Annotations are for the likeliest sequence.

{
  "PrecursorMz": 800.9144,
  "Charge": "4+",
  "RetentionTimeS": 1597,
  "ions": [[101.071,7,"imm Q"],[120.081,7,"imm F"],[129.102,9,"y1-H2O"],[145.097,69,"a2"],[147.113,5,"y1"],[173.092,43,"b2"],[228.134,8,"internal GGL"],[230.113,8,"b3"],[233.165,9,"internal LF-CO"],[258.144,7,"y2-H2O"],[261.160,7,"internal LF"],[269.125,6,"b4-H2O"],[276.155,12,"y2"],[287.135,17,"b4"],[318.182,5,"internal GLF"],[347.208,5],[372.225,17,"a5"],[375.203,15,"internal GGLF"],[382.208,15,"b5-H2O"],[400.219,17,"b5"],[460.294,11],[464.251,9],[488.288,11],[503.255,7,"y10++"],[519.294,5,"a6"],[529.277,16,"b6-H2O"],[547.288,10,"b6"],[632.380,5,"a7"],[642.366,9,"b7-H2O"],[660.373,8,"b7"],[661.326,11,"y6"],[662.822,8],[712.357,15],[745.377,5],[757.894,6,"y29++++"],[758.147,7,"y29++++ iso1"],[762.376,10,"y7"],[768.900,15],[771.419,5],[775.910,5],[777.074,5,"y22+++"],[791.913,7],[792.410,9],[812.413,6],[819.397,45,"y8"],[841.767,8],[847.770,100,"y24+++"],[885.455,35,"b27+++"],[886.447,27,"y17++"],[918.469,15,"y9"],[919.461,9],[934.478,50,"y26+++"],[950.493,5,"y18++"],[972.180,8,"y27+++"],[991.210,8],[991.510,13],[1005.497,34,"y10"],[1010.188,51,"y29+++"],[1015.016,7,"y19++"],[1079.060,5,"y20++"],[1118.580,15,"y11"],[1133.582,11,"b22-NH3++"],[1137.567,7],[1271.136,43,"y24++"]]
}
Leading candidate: TAGGLFLPDTAKEKPQEAEVISVGTGGRDEK [very high]
Protein: Co-chaperonin GroES (groES, B2UKV7)
Protein positions: 22-52
Protein's organism: Akkermansia muciniphila
Neutral mass: 3199.628 Da
Residues the ladder does not order: T1-A2, P8-D9, T10-A11, P15-V20, R28-D29

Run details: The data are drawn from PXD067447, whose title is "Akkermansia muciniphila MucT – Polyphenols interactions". Sample source (organism): Akkermansia muciniphila ATCC BAA-835. Conditions of this sample: strain: MucT (ATCC BAA-835); material: cells; medium: basal medium; treatment: vehicle control; time: 12 h. Proteolysis: trypsin. Data were collected with HCD fragmentation on Orbitrap Exploris 480.